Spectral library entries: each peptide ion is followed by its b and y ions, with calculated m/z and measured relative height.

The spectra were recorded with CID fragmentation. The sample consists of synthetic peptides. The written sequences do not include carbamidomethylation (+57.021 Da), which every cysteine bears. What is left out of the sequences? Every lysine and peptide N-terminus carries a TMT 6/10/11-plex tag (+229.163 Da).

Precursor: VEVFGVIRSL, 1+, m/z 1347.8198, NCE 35
458.28 23 b2
488.32 3 y4
557.35 19 b3
587.39 1 y5
644.41 9 y6
704.42 25 b4
761.44 51 b5
791.48 8 y7
860.51 79 b6
890.55 94 y8
973.59 52 b7
1019.59 7 y9
1129.69 56 b8
1216.73 100 b9

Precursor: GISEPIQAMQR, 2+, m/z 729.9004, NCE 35
287.19 17 b1
303.18 1 y2
317.16 3 y5++
373.70 2 y6++
400.28 23 b2
434.22 4 y3
487.31 16 b3
505.26 11 y4
616.35 82 b4
633.31 7 y5
713.40 8 b5
746.40 2 y6
826.49 29 b6
843.45 100 y7
954.55 25 b7
972.49 8 y8
1025.58 17 b8
1059.53 40 y9
1156.62 11 b9
1172.61 7 y10
1284.68 12 b10

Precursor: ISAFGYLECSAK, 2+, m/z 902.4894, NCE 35
343.25 44 b1
376.28 59 y1
430.29 49 b2
447.31 22 y2
501.32 61 b3
534.34 30 y3
648.39 70 b4
687.85 2 y10++
694.38 84 y4
705.41 46 b5
823.42 73 y5
868.48 62 b6
936.50 67 y6
981.56 46 b7
1099.57 32 y7
1110.60 58 b8
1156.59 100 y8
1270.63 14 b9
1303.66 67 y9
1357.67 17 b10
1374.69 28 y10
1428.70 17 b11
1461.72 97 y11

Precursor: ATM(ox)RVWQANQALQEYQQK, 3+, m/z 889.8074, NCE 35
376.28 57 y1
504.33 29 y2
632.39 43 y3
716.37 43 b10++
751.89 43 b11++
795.46 71 y4
808.43 86 b12++
872.46 100 b13++
924.50 57 y5
936.98 71 b14++
1018.51 29 b15++
1052.56 43 y6
1082.54 57 b16++
1146.57 29 b17++
1165.64 29 y7

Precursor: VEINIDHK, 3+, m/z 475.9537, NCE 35
188.64 1 y1++
257.17 100 y2++
314.68 37 y3++
329.24 17 b1
371.23 18 y4++
376.28 78 y1
428.25 9 y5++
458.28 64 b2
484.79 10 y6++
513.33 68 y2
525.79 43 b7++
549.31 4 y7++
571.37 21 b3
628.36 36 y3
685.41 69 b4
741.45 4 y4
798.49 16 b5
855.49 1 y5
913.52 46 b6

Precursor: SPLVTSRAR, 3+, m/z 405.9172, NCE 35
175.12 21 y1
245.15 6 y4++
246.16 12 y2
295.67 14 y5++
317.20 27 b1
345.21 9 y6++
414.26 11 b2
450.27 39 y8++
485.80 53 b7++
489.29 17 y4
521.32 36 b8++
527.34 100 b3
590.34 21 y5
626.41 27 b4
689.41 10 y6
727.46 2 b5
814.49 1 b6

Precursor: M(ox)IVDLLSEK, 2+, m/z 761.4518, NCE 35
376.28 25 y1
592.35 50 y3
704.39 75 b4
705.43 50 y4
818.52 100 y5
933.55 25 y6
1032.61 25 y7

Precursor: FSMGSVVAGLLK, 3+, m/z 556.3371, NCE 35
301.73 2 y3++
330.24 1 y4++
365.75 3 y5++
376.28 100 y1
377.24 13 b1
415.29 3 y6++
464.27 1 b2
489.36 45 y2
508.34 3 y8++
536.85 13 y9++
602.44 7 y3
652.33 1 b4
659.47 17 y4
730.50 3 y5
739.36 1 b5
838.43 2 b6
937.50 2 b7
1065.56 5 b9

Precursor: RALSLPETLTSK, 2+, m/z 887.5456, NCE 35
376.28 23 y1
386.27 22 b1
457.31 6 b2
463.31 34 y2
498.81 5 b7++
549.33 2 b8++
559.34 2 y8++
564.36 31 y3
570.39 9 b3
605.87 7 b9++
656.40 5 b10++
657.42 13 b4
659.39 6 y10++
677.44 18 y4
694.91 5 y11++
699.91 7 b11++
770.51 50 b5
778.49 66 y5
867.56 20 b6
907.53 3 y6
996.60 49 b7
1004.58 100 y7
1097.65 14 b8
1117.67 24 y8
1204.70 22 y9
1210.74 21 b9
1311.78 12 b10
1317.78 22 y10
1388.82 33 y11
1398.82 12 b11